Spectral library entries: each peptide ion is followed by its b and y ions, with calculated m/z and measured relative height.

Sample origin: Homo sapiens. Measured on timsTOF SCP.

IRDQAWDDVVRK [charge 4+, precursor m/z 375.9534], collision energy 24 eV
(303.21; 36) (y2)
(385.22; 67) (b3)
(402.28; 52) (y3)
(459.25; 96) (y7²⁺)
(494.76; 71) (y8²⁺)
(501.35; 34) (y4)
(513.28; 100) (b4)
(584.32; 33) (b5)
(616.38; 46) (y5)
(731.40; 50) (y6)

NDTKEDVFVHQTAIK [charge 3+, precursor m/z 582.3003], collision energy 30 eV
(398.74; 63) (y7²⁺)
(472.27; 59) (y8²⁺)
(560.34; 44) (y5)
(657.31; 53) (b11²⁺)
(697.40; 78) (y6)
(703.29; 21) (b6)
(743.35; 100) (b13²⁺)
(802.36; 33) (b7)
(943.54; 35) (y8)
(949.43; 37) (b8)

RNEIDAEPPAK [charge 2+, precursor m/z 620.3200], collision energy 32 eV
(218.15; 21) (y2)
(315.20; 30) (y3)
(400.19; 12) (b3)
(412.26; 100) (y4)
(513.28; 18) (b4)
(541.30; 17) (y5)
(612.34; 27) (y6)
(628.30; 39) (b5)
(699.34; 11) (b6)
(727.36; 8) (y7)
(828.38; 54) (b7)
(840.45; 8) (y8)
(925.44; 13) (b8)
(1022.49; 11) (b9)
(1093.53; 13) (b10)

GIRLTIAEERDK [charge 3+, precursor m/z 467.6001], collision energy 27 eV
(271.18; 45) (b5²⁺)
(327.21; 28) (b3)
(327.72; 26) (b6²⁺)
(338.67; 30) (y5²⁺)
(374.19; 58) (y6²⁺)
(418.24; 33) (y3)
(440.30; 20) (b4)
(541.35; 76) (b5)
(547.28; 60) (y4)
(627.84; 100) (b11²⁺)
(654.43; 66) (b6)
(676.33; 64) (y5)
(725.47; 72) (b7)
(747.36; 83) (y6)
(854.51; 7) (b8)
(860.45; 27) (y7)

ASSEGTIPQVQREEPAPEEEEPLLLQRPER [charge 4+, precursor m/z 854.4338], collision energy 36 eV
(375.15; 74) (b4)
(533.22; 36) (b6)
(561.34; 100) (y9²⁺)
(646.30; 48) (b7)
(756.87; 71) (b14²⁺)
(867.95; 21) (y14²⁺)
(903.47; 51) (y15²⁺)
(952.00; 59) (y16²⁺)
(970.48; 32) (b10)

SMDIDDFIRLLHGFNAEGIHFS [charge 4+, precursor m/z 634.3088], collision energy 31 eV
(334.11; 40) (b3)
(390.18; 100) (y3)
(503.26; 39) (y4)
(560.28; 81) (y5)
(689.33; 58) (y6)
(760.36; 24) (y7)
(874.41; 43) (y8)
(929.49; 72) (y16²⁺)
(1078.50; 7) (y10)

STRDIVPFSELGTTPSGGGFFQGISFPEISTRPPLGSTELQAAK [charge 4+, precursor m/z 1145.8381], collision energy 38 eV
(330.19; 5) (y6²⁺)
(573.30; 29) (b5)
(623.33; 100) (b11²⁺)
(651.84; 60) (b12²⁺)
(672.37; 47) (b6)
(702.36; 51) (b13²⁺)
(752.89; 55) (b14²⁺)
(801.41; 74) (b15²⁺)
(873.44; 53) (b17²⁺)
(916.49; 33) (b8)
(930.46; 74) (b19²⁺)
(948.02; 64) (y18²⁺)
(1003.99; 11) (b20²⁺)
(1132.56; 11) (b10)
(1150.12; 71) (y22²⁺)
(1302.67; 22) (b12)

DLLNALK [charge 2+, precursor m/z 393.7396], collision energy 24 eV
(229.12; 39) (b2)
(331.23; 19) (y3)
(445.28; 46) (y4)
(456.25; 21) (b4)
(558.36; 100) (y5)
(671.45; 26) (y6)

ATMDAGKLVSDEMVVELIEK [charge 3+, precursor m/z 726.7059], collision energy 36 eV
(276.16; 73) (y2)
(389.24; 100) (y3)
(394.70; 86) (b8²⁺)
(419.16; 56) (b4)
(490.20; 84) (b5)
(502.32; 53) (y4)
(545.27; 8) (b11²⁺)
(545.30; 59) (y9²⁺)
(631.37; 88) (y5)
(675.31; 63) (b13²⁺)
(675.31; 56) (b7)
(695.86; 89) (y12²⁺)
(730.43; 82) (y6)
(788.40; 39) (b8)
(829.50; 27) (y7)
(838.90; 81) (b16²⁺)
(937.99; 43) (y17²⁺)
(960.54; 46) (y8)
(1003.51; 28) (y18²⁺)
(1089.59; 78) (y9)
(1204.61; 39) (y10)
(1218.57; 49) (b12)
(1291.65; 8) (y11)
(1390.71; 65) (y12)

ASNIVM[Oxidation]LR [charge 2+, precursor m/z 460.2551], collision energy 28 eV
(288.20; 87) (y2)
(386.20; 62) (b4)
(435.24; 59) (y3)
(534.31; 46) (y4)
(647.39; 100) (y5)
(761.43; 94) (y6)
(848.47; 32) (y7)

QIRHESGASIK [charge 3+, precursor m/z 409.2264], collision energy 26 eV
(260.20; 39) (y2)
(268.16; 45) (b4²⁺)
(332.68; 24) (b5²⁺)
(347.23; 38) (y3)
(376.20; 41) (b6²⁺)
(398.25; 56) (b3)
(404.71; 69) (b7²⁺)
(414.71; 49) (y8²⁺)
(418.27; 32) (y4)
(440.23; 51) (b8²⁺)
(475.29; 33) (y5)
(483.74; 50) (b9²⁺)
(492.76; 33) (y9²⁺)
(535.31; 31) (b4)
(540.28; 28) (b10²⁺)
(549.31; 100) (y10²⁺)
(562.32; 74) (y6)
(664.35; 39) (b5)
(691.36; 38) (y7)
(751.38; 16) (b6)
(808.41; 27) (b7)
(828.42; 18) (y8)
(879.44; 20) (b8)
(966.48; 25) (b9)

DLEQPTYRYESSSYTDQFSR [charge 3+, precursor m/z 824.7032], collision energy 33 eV
(229.12; 22) (b2)
(358.16; 100) (b3)
(377.18; 46) (y6²⁺)
(409.22; 42) (y3)
(458.71; 51) (y7²⁺)
(486.22; 74) (b4)
(502.23; 49) (y8²⁺)
(502.25; 66) (b8²⁺)
(537.28; 34) (y4)
(583.27; 56) (b5)
(589.26; 65) (y10²⁺)
(648.30; 44) (b10²⁺)
(652.30; 48) (y5)
(691.81; 47) (b11²⁺)
(735.31; 52) (y12²⁺)
(735.33; 58) (b12²⁺)
(753.35; 55) (y6)
(813.36; 35) (y13²⁺)
(847.38; 18) (b7)
(894.89; 30) (y14²⁺)
(916.42; 28) (y7)
(968.42; 53) (b16²⁺)
(993.95; 49) (y16²⁺)
(1003.45; 26) (y8)
(1003.48; 12) (b8)
(1057.97; 49) (y17²⁺)
(1090.48; 22) (y9)
(1122.50; 19) (y18²⁺)
(1166.55; 30) (b9)
(1177.51; 23) (y10)